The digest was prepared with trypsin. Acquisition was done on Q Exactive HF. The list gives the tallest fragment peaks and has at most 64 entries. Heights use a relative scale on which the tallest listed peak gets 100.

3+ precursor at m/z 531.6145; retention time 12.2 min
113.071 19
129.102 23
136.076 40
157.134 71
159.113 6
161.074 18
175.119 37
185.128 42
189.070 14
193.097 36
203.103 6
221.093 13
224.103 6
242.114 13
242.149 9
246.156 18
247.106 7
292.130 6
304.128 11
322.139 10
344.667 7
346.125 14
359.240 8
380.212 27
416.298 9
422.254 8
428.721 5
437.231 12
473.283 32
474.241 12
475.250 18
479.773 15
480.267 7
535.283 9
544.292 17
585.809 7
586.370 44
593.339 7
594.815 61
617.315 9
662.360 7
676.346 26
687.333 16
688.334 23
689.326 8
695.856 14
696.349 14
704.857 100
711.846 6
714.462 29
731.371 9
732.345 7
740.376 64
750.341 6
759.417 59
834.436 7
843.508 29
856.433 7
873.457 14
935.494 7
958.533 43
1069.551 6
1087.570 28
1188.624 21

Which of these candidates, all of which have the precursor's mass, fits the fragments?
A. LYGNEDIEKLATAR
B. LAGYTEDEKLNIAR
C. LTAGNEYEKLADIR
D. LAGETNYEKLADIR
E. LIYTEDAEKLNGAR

Which one? B, LAGYTEDEKLNIAR. Compare the matched b and y ions: 3 for A, 19 for B, 2 for C, 6 for D and 3 for E.

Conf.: almost certain, 99%
Annotated peaks: 175.119 y1, 246.156 y2, 359.240 y3, 473.283 y4, 586.370 y5, 714.462 y6, 843.508 y7, 422.254 y7^2, 958.533 y8, 479.773 y8^2, 1087.570 y9, 544.292 y9^2, 1188.624 y10, 594.815 y10^2, 676.346 y11^2, 704.857 y12^2, 740.376 y13^2, 185.128 b2, 242.149 b3, 535.283 y9-18^2, 585.809 y10-18^2, 695.856 y12-18^2, 696.349 y12-17^2, 731.371 y13-18^2, 157.134 a2, 193.097 internal GY-28, 221.093 internal GY, 292.130 internal AGY, 304.128 internal GYT-18, 322.139 internal GYT, 346.125 internal TED, 136.076 Y immonium